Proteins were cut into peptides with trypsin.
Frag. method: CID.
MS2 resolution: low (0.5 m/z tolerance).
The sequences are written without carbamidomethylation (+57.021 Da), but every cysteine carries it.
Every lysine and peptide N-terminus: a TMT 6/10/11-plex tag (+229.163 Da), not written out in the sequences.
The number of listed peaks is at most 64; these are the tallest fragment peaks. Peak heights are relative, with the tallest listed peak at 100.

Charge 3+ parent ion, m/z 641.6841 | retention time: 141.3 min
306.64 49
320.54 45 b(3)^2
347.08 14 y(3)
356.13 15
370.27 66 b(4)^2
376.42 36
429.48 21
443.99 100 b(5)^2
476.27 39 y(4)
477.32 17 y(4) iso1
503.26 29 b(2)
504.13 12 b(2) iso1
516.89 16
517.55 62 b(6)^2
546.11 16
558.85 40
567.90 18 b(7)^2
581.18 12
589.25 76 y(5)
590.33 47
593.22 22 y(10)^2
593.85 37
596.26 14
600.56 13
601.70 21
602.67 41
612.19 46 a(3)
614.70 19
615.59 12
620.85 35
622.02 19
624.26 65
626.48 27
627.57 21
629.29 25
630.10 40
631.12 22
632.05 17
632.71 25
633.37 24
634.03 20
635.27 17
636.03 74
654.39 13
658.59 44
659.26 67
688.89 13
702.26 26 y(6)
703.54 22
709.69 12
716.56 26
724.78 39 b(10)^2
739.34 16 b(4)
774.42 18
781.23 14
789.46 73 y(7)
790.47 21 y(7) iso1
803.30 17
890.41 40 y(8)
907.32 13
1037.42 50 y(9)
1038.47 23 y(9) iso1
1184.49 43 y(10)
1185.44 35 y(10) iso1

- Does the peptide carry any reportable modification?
  None to report.

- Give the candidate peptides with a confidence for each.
  - LCHVFFTSLLETAR (0.99)

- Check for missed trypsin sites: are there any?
  None.

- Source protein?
  Exocyst complex component 8 (EXOC8, Q8IYI6, Homo sapiens), residues 459 to 472; the same sequence is also encoded elsewhere (other genes: 1).